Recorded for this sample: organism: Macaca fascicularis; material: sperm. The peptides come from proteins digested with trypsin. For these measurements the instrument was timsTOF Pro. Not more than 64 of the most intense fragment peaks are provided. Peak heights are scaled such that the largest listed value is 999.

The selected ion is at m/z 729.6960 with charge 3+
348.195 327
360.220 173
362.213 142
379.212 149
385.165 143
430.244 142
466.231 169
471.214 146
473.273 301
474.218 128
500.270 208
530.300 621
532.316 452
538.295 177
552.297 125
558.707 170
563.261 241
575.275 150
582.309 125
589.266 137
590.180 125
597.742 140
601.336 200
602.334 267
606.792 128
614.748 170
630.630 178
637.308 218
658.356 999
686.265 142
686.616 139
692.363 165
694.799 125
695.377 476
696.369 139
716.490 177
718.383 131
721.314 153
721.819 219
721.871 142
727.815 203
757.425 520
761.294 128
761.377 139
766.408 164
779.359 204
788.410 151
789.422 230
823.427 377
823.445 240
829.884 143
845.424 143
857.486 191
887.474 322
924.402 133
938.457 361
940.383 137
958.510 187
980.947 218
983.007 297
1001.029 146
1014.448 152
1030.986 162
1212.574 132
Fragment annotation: y4 = 532.316, y5 = 695.377, y5++ = 348.195, y6 = 766.408, y7 = 823.445, y8 = 938.457, b3 = 360.220, b7 = 788.410, b8 = 887.474, b9 = 958.510, y10-NH3 = 1212.574
Hits:
- VFLLGEEVAQYDGAYK(carb)VSR: tentative, 40%
Precursor neutral mass: 2186.066 Da